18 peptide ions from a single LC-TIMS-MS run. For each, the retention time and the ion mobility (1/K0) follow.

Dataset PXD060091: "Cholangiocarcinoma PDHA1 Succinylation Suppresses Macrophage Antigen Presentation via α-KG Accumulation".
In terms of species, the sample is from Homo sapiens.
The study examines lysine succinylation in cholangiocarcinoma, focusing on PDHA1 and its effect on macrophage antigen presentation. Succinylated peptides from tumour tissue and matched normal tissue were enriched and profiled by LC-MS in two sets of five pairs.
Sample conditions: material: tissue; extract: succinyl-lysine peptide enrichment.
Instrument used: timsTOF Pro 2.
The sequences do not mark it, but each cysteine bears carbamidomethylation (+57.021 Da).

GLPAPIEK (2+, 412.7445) RT 18.4 min; 1/K0 = 0.786
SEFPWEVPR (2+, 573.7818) RT 39.4 min; 1/K0 = 0.861
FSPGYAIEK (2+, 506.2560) RT 20.6 min; 1/K0 = 0.820
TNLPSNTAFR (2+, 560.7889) RT 18.6 min; 1/K0 = 0.845
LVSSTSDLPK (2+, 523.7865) RT 15.0 min; 1/K0 = 0.875
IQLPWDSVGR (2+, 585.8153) RT 42.2 min; 1/K0 = 0.872
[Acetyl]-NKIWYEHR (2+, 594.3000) RT 17.1 min; 1/K0 = 0.913
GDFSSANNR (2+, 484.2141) RT 5.8 min; 1/K0 = 0.792
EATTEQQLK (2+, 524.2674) RT 6.1 min; 1/K0 = 0.837
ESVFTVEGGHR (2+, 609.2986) RT 15.4 min; 1/K0 = 0.926
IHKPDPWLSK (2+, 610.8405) RT 12.3 min; 1/K0 = 0.916
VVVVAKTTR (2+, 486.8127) RT 6.7 min; 1/K0 = 0.849
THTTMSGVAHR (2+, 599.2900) RT 4.6 min; 1/K0 = 0.921
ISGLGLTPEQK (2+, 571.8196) RT 23.6 min; 1/K0 = 0.869
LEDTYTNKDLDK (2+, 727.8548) RT 10.8 min; 1/K0 = 0.987
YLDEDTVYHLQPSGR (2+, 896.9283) RT 26.9 min; 1/K0 = 1.100
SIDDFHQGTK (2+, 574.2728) RT 8.5 min; 1/K0 = 0.882
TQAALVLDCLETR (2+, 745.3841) RT 39.2 min; 1/K0 = 1.004